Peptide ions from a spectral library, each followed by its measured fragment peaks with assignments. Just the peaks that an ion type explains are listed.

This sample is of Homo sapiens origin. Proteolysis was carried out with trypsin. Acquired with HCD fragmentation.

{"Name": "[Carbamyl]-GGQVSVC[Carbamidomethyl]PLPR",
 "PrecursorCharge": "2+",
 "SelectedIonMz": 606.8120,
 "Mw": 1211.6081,
 "peaks": {"158.056": [24, "b2"], "175.120": [19, "y1"], "186.088": [27, "internal-GQ"], "255.146": [14, "y2-NH3"], "272.172": [28, "y2"], "286.115": [64, "b3"], "385.185": [13, "b4"], "454.206": [12, "b5-H2O"], "482.308": [27, "y4"], "642.341": [56, "y5"], "741.408": [26, "y6"], "828.440": [100, "y7"], "927.508": [58, "y8"]}}
Probability: 0.99

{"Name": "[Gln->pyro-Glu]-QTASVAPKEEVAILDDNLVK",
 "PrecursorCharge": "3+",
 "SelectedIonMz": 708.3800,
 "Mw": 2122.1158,
 "peaks": {"147.114": [13, "y1"], "353.148": [28, "b4-H2O"], "371.158": [14, "b4"], "452.218": [34, "b5-H2O"], "458.193": [19, "internal-LDDN"], "470.229": [14, "b5"], "473.313": [12, "y4"], "541.268": [18, "b6"], "583.315": [27, "internal-PKEEV"], "588.337": [15, "y5"], "654.352": [79, "b13^2"], "703.369": [76, "y6"], "791.945": [16, "y14^2"], "816.453": [100, "y7"], "827.465": [15, "y15^2"], "929.540": [33, "y8"], "1000.575": [34, "y9"], "1024.503": [48, "b10"], "1123.577": [16, "b11"], "1194.606": [21, "b12"]}}
Probability: 0.99

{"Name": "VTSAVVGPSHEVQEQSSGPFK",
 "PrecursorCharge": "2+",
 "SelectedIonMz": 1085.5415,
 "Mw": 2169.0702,
 "peaks": {"341.180": [36, "b4-H2O"], "359.191": [53, "b4"], "391.232": [20, "y3"], "430.263": [20, "a5"], "440.249": [22, "b5-H2O"], "448.255": [22, "y4"], "458.260": [50, "b5"], "535.287": [17, "y5"], "622.316": [18, "y6"], "778.875": [16, "y14^2"], "779.369": [18, "y14^2 13C"], "807.378": [60, "y15^2"], "807.879": [65, "y15^2 13C"], "856.911": [37, "y16^2"], "906.451": [21, "y17^2"], "985.488": [27, "y19^2"], "1007.471": [18, "y9"], "1076.526": [17, "precursor-H2O^2"], "1088.527": [16, "y10-H2O"], "1106.554": [20, "y10"], "1235.592": [16, "y11"], "1556.734": [50, "y14"], "1613.754": [100, "y15"], "1712.823": [42, "y16"]}}
Probability: 0.99

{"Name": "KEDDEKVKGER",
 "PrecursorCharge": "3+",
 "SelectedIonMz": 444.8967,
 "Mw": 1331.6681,
 "peaks": {"158.092": [8, "y1-NH3"], "175.119": [52, "y1"], "236.629": [8, "y4-NH3^2"], "240.134": [28, "b2-H2O"], "245.142": [9, "y4^2"], "258.145": [9, "b2"], "358.724": [14, "y6^2"], "360.105": [9, "internal-EDD"], "361.183": [63, "y3"], "373.171": [10, "b3"], "414.239": [35, "y7-H2O^2"], "423.245": [19, "y7^2"], "439.220": [29, "precursor-NH3^3"], "471.170": [11, "b4-NH3"], "472.249": [9, "y4-NH3"], "480.758": [17, "y8^2"], "488.198": [13, "b4"], "489.277": [100, "y4"], "538.271": [36, "y9^2"], "588.345": [64, "y5"], "593.788": [32, "y10-H2O^2"], "602.792": [48, "y10^2"], "617.243": [9, "b5"], "716.439": [14, "y6"]}}
Probability: 0.99